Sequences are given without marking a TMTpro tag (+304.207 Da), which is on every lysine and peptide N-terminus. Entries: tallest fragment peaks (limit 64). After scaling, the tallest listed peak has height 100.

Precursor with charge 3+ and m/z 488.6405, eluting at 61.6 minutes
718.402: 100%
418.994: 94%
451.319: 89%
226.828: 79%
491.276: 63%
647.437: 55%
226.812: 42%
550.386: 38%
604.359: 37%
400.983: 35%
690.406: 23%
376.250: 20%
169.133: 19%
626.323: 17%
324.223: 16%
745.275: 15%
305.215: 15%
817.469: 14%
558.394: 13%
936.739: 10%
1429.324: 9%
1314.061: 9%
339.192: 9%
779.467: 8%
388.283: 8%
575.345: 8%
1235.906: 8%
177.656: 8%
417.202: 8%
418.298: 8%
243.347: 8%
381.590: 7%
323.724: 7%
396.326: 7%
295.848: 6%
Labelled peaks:
m/z 718.402: b4
m/z 451.319: y1
m/z 491.276: b2
m/z 647.437: y3
m/z 550.386: y2
m/z 604.359: b3
m/z 690.406: a4
m/z 376.250: b1
m/z 324.223: y3^2
m/z 305.215: whole tag
m/z 817.469: b5
Likeliest peptide: ADLNVPVK, probability 99%
Elemental formula: C54[13C]14H116N12[15N]4O18
Error: -0.5 ppm
Matched intensity: 52%
Bond coverage: 7 of 7
Order taken from the database: none

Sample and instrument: Protease: trypsin. Recorded on Orbitrap Fusion Lumos.